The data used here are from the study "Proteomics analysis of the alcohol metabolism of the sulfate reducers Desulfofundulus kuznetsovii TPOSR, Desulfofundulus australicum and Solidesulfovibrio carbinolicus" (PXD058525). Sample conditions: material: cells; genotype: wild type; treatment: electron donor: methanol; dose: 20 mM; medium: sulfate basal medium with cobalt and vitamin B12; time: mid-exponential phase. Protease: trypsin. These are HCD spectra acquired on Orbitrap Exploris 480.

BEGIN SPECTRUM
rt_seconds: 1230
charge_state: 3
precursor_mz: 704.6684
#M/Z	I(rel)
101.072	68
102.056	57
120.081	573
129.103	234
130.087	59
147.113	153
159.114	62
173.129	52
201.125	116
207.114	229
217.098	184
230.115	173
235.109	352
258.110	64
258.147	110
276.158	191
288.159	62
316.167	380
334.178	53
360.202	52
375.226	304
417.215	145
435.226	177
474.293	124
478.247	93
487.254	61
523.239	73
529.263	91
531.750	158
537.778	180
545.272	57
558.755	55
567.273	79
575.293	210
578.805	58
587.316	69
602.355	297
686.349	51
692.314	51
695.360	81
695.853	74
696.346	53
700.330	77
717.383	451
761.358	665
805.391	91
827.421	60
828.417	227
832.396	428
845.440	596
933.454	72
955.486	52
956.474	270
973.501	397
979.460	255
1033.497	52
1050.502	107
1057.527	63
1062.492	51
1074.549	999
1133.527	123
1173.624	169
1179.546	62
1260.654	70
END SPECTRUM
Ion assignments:
360.202  y3 +ANR
575.293  y5 +SQ
761.358  y7 +GE
832.396  y8 +A
979.460  y9 +F
1050.502  y10 +A
1179.546  y11 +E
692.314  b6
805.391  b7 +L
933.454  b8 +Q
1062.492  b9 +E
531.750  b9 2+
1133.527  b10 +A
567.273  b10 2+
523.239  b9-NH3 2+
558.755  b10-NH3 2+
258.110  int AGE
101.072  immonium Q
102.056  immonium E
120.081  immonium F
Sequence: SKTM(+15.99)NNLQEAFAGESQANR
Posterior probability: 0.99
Molecular formula: C85H138N28O33S
Explained intensity: 30%
Bonds covered: 9 of 18
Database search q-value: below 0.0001
Measured neutral mass: 2110.983 Da
Probable second peptide in the scan: FSVTQQDGAVVEK [z=2] - y1 147.113, b2 235.109, y2 276.158, b3 334.178, y3 375.226, b4 435.226, y4 474.293, y6 602.355, y7 717.383, y8 845.440, y9 973.501, b10 1033.497, y10 1074.549, y11 1173.624, y12 1260.654